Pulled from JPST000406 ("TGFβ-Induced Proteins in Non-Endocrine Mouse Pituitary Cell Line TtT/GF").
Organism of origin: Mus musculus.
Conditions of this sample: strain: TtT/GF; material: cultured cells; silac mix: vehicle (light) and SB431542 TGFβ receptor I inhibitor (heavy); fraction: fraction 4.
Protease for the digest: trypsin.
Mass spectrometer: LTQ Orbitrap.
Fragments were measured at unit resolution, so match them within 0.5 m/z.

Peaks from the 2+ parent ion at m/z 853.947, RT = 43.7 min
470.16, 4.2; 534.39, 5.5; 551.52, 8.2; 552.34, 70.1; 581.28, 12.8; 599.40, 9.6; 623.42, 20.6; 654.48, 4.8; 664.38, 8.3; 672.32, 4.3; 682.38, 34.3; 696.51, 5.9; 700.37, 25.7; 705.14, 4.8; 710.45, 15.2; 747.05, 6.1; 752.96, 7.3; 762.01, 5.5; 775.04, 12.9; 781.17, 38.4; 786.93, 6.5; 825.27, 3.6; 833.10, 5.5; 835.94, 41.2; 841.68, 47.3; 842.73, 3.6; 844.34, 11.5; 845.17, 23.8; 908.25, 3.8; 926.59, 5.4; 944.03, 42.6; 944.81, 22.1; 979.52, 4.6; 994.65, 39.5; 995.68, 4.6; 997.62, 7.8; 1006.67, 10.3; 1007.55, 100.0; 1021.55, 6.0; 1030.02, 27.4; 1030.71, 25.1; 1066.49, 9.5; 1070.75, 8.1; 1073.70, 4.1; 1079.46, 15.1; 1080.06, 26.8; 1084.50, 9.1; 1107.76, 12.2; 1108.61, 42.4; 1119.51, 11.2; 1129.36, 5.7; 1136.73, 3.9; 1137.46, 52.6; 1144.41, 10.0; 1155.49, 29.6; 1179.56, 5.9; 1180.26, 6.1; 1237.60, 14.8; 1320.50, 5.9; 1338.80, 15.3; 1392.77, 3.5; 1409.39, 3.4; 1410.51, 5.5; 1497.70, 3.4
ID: ALLATETPEASAPGTSGK[+6.0201]
ID confidence: high, 99%
Share of listed intensity explained: 45% | Bond coverage: 10 of 17 | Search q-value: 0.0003 | Protein: Ribosomal L1 domain-containing protein 1 (Rsl1d1, Q8BVY0) | Order not shown by the fragments: A1-L2, L3-A4, P8-E9, P13-S16, G17-K18
Assigned peaks: 534.39 y6-H2O, 552.34 y6, 581.28 b6-H2O, 599.40 b6, 623.42 y7, 682.38 b7-H2O, 700.37 b7, 710.45 y8, 752.96 y16-H2O++, 762.01 y16++, 845.17 precursor-H2O++, 926.59 b9, 979.52 b10-H2O, 997.62 b10, 1007.55 y11, 1066.49 b11-H2O, 1084.50 b11, 1108.61 y12, 1155.49 b12, 1237.60 y13, 1338.80 y14, 1497.70 b16